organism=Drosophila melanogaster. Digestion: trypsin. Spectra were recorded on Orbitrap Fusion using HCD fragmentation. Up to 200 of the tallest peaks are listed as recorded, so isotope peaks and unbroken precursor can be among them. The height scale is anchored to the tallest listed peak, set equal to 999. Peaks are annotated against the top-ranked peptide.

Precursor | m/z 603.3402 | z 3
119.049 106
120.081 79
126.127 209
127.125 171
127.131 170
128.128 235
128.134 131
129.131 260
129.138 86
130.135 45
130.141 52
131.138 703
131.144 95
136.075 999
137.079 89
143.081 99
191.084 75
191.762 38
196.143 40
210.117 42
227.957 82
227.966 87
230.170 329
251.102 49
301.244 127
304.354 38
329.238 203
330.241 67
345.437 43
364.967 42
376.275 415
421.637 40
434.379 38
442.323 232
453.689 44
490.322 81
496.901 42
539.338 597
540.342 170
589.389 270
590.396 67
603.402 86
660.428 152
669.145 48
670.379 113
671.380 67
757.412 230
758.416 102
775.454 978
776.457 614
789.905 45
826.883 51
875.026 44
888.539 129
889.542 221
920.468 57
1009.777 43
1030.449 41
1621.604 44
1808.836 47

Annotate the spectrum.
120.081 = imm. F, 126.127 = reporter, 127.125 = reporter, 127.131 = reporter, 128.128 = reporter, 128.134 = reporter, 129.131 = reporter, 129.138 = reporter, 130.135 = reporter, 130.141 = reporter, 131.138 = reporter, 131.144 = reporter, 136.075 = imm. Y, 137.079 = imm. Y M+1, 230.170 = whole tag, 251.102 = int(YS), 301.244 = a1, 329.238 = b1, 330.241 = b1 M+1, 376.275 = y1, 442.323 = b2, 539.338 = y2, 540.342 = y2 M+1, 589.389 = b3, 590.396 = b3 M+1, 660.428 = b4, 670.379 = y3, 671.380 = y3 M+1, 757.412 = y4, 758.416 = y4 M+1, 775.454 = b5, 776.457 = b5 M+1, 888.539 = b6, 920.468 = y5

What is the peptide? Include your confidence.
1) (+229.16)-VLFADLYSMYK(+229.16)	99%

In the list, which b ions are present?
b1, b2, b3, b4, b5 and b6.

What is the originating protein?
Myosin heavy chain 95F (jar, Q01989), residues 704 to 714.